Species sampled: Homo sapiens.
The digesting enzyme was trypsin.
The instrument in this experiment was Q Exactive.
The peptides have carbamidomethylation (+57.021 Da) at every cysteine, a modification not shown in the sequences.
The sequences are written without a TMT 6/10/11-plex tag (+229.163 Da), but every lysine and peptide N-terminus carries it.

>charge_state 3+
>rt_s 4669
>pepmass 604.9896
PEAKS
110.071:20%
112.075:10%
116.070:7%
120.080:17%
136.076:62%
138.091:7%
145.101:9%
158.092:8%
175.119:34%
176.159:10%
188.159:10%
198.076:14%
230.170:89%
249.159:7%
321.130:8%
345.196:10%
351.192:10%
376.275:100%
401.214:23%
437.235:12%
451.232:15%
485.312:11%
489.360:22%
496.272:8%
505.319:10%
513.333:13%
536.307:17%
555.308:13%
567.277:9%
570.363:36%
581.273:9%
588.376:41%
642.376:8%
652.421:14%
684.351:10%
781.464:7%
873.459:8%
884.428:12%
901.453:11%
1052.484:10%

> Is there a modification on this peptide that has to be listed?
None.

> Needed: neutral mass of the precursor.
1811.947 Da; that is (m/z − 1.00728) times 3.

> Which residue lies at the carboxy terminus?
K, lysine.

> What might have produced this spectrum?
ARDEAEMEYLK
Certainty: confident
Not ruled out: none

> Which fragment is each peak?
136.08 -> Imm-Y, 230.17 -> intact tag, 351.19 -> b4²⁺, 376.28 -> y1, 451.23 -> b6²⁺, 489.36 -> y2, 555.31 -> b3-NH3, 581.27 -> b8²⁺, 652.42 -> y3, 684.35 -> b4-NH3, 781.46 -> y4, 873.46 -> a6, 884.43 -> b6-NH3, 901.45 -> b6